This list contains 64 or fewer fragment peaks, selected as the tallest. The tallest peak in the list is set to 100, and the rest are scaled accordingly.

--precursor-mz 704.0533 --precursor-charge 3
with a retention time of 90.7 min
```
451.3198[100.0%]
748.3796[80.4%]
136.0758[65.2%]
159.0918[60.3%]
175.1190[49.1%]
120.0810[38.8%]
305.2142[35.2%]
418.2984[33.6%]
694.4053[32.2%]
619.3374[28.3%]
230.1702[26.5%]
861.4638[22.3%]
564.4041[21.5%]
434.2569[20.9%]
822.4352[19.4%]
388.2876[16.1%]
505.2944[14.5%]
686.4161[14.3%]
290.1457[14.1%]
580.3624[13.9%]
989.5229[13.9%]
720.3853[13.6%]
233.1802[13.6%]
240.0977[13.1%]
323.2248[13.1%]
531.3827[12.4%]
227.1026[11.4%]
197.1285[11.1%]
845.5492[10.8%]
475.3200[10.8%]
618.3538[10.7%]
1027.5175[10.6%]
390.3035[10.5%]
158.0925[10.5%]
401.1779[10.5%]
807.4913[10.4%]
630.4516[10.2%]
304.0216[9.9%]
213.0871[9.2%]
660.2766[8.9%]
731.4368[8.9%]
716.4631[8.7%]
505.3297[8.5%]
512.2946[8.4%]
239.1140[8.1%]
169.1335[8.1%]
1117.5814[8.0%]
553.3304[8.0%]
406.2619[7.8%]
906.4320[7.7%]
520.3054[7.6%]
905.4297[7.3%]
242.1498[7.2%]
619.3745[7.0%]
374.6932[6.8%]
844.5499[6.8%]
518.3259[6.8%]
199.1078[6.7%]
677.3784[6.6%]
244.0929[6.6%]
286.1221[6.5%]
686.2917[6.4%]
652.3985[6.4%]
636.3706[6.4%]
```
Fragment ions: y1 (451.3198) | y2 (580.3624) | y3 (694.4053) | y4 (807.4913) | b1 (434.2569) | b2 (505.2944) | b3 (619.3374) | b4 (748.3796) | b5 (861.4638) | b6 (989.5229) | b7 (1117.5814) | y3-17 (677.3784) | a1 (406.2619) | a4 (720.3853) | Imm-W (159.0918) | cleaved tag (305.2142)
Sequence: [+304.2071]-EANELQQWINEK[+304.2071] [99%]
PTMs: a TMTpro tag on the N-terminus and a TMTpro tag on K12; Chemical formula: C81[13C]14H150N20[15N]4O29; Calculated mass: 2109.1352 Da; Mass error: +1.4 ppm; Precursor neutral mass: 2109.138 Da; Order not shown by the fragments: none

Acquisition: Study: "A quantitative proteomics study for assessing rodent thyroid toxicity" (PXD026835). The sample was obtained from Rattus norvegicus. Recorded for this sample: strain: Wistar (RjHan:WI), male; material: liver; fraction: 2. The digest was prepared with trypsin. The spectra come from Q Exactive HF, and fragmentation was by HCD.